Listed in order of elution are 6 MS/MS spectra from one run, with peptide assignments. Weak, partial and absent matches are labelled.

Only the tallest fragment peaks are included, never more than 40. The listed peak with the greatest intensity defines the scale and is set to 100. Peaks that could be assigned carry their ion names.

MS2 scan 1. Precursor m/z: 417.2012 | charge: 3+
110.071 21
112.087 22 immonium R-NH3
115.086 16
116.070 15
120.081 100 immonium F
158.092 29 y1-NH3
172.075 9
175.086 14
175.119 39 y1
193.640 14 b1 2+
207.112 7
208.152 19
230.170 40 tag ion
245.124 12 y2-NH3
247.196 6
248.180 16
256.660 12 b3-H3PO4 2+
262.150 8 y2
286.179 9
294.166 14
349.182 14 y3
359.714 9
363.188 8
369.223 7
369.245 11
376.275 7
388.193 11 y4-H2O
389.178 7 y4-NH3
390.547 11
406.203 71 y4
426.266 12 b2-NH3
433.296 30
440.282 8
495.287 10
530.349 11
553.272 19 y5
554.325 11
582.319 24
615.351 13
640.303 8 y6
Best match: [TMT6plex]-RGS[Phospho]SFGSSR
Conf.: confident, 98%
PTMs: a TMT 6/10/11-plex tag on the N-terminus and phosphorylation on S3
Mass error: +0.2 ppm
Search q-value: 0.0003
Taxon: Homo sapiens
Precursor neutral mass: 1248.582 Da
Order not shown by the fragments: G2-S3

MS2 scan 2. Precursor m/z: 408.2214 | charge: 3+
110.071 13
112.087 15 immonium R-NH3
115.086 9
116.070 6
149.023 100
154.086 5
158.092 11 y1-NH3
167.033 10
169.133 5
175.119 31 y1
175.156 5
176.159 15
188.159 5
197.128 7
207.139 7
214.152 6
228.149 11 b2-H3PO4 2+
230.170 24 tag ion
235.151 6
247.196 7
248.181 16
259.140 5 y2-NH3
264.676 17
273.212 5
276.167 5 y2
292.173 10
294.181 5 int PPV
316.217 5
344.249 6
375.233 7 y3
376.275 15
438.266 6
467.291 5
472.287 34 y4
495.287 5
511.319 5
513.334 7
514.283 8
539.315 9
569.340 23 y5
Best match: [TMT6plex]-S[Phospho]RTPPVTR
Conf.: likely, 65%
Also possible: [TMT6plex]-SRT[Phospho]PPVTR [unlikely, 30%]
Taxon: Homo sapiens
Precursor neutral mass: 1221.642 Da

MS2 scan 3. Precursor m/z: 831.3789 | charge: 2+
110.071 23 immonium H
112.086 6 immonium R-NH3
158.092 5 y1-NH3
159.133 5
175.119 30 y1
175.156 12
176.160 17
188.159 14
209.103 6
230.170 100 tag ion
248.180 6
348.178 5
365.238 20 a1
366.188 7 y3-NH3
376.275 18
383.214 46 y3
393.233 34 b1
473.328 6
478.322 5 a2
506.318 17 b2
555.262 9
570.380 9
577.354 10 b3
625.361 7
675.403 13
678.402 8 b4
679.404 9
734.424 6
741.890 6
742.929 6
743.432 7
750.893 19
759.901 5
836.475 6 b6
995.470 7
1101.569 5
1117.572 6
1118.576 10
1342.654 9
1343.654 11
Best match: [TMT6plex]-YLATAST[Phospho]M[Oxidation]DHAR
Conf.: likely, 80%
Also possible: [TMT6plex]-YLATAS[Phospho]TM[Oxidation]DHAR [unlikely, 20%]
Taxon: Homo sapiens
Precursor neutral mass: 1660.743 Da

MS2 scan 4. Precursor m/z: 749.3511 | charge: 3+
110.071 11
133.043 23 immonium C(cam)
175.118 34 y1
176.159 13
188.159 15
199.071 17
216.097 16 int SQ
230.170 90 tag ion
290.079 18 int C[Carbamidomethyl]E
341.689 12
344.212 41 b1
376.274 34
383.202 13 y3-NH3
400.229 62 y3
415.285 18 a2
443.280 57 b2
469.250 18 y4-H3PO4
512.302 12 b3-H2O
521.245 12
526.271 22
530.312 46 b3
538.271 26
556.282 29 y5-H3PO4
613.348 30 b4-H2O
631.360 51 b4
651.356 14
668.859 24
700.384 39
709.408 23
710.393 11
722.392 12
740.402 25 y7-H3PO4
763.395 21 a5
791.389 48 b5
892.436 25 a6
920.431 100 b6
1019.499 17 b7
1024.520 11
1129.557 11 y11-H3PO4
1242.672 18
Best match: [TMT6plex]-NVSTC[Carbamidomethyl]EVSSSQAISS[Phospho]PQR
Conf.: probable, 95%
PTMs: a TMT 6/10/11-plex tag on the N-terminus, carbamidomethylation on C5 and phosphorylation on S15
Mass error: +2.9 ppm
Taxon: Homo sapiens
Precursor neutral mass: 2245.031 Da
Order not shown by the fragments: S8-S15, P16-Q17

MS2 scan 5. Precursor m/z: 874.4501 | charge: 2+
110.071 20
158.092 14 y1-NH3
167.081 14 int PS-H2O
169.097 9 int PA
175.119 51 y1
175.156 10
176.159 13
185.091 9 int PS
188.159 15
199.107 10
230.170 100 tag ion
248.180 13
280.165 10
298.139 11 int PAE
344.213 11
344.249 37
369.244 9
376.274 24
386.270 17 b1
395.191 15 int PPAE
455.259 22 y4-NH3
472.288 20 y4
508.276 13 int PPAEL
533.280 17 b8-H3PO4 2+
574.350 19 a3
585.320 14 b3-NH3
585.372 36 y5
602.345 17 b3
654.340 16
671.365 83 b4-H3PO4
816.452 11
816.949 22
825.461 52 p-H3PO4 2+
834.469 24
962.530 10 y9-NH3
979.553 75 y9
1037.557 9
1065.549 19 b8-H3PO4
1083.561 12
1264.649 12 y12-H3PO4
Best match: [TMT6plex]-RSES[Phospho]PPAELPSLR
Conf.: confident, 99%
PTMs: a TMT 6/10/11-plex tag on the N-terminus and phosphorylation on S4
Mass error: -0.7 ppm
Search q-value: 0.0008
Taxon: Homo sapiens
Precursor neutral mass: 1746.886 Da
Order not shown by the fragments: S2-E3, P5-E8, P10-L12

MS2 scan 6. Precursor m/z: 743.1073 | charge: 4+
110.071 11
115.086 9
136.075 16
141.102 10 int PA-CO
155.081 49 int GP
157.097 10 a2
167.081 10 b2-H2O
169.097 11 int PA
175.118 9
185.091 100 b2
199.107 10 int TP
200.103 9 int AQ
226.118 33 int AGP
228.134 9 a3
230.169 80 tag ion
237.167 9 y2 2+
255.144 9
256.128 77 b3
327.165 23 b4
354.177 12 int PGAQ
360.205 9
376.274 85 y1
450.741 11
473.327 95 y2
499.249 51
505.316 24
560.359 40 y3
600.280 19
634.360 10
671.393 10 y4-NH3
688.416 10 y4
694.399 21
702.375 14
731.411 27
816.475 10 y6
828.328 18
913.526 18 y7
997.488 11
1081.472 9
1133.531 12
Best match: [Acetyl]-AAAAGPGAALS[Phospho]PRPC[Carbamidomethyl]DSDPATPGAQSPK[TMT6plex]
Conf.: possible, 50%
Also possible: [Acetyl]-AAAAGPGAALSPRPC[Carbamidomethyl]DSDPAT[Phospho]PGAQSPK[TMT6plex] [unlikely, 25%]; [Acetyl]-AAAAGPGAALSPRPC[Carbamidomethyl]DS[Phospho]DPATPGAQSPK[TMT6plex] [unlikely, 15%]
Taxon: Homo sapiens
Precursor neutral mass: 2968.400 Da

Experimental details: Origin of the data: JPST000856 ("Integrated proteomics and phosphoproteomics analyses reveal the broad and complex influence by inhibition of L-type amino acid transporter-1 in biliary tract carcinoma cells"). The sample material stems from Homo sapiens. Recorded for this sample: strain: KKU-100; material: biliary tract cancer cells; extract: IMAC phosphopeptide enrichment. The digest was prepared with trypsin. Measurements were performed with Q Exactive as the instrument.